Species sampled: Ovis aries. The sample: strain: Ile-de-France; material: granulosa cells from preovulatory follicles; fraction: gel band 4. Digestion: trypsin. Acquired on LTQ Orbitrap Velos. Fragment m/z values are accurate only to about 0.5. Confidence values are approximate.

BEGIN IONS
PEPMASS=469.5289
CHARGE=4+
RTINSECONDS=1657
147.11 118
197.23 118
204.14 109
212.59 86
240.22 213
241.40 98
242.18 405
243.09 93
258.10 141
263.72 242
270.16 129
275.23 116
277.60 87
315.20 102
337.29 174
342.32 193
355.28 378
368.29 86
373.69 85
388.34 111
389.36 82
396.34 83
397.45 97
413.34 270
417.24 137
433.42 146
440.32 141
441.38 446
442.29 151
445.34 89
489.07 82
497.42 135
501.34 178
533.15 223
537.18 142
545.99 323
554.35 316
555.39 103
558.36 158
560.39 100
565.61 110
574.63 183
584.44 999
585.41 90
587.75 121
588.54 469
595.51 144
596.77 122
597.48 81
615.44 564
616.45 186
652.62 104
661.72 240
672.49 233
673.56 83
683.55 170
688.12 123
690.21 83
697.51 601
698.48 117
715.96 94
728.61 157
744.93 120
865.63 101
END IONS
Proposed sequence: (cam)-RKVIEQAQHINLLQK
Posterior probability: 0.45
Could also be: RK(cam)VIEQAQHINLLQK (confidence 0.20)
Observed mass: 1874.086 Da
Fragment annotation, taking the likeliest candidate: 147.11 y1; 275.23 y2; 342.32 b2; 388.34 y3; 413.34 a3; 441.38 b3; 442.29 b3 isotope; 501.34 y4; 533.15 y9 2+; 554.35 b4; 555.39 b4 isotope; 574.63 b9 2+; 615.44 y5; 616.45 y5 isotope; 661.72 y11 2+; 683.55 b5; 688.12 b11 2+; 728.61 y6; 865.63 y7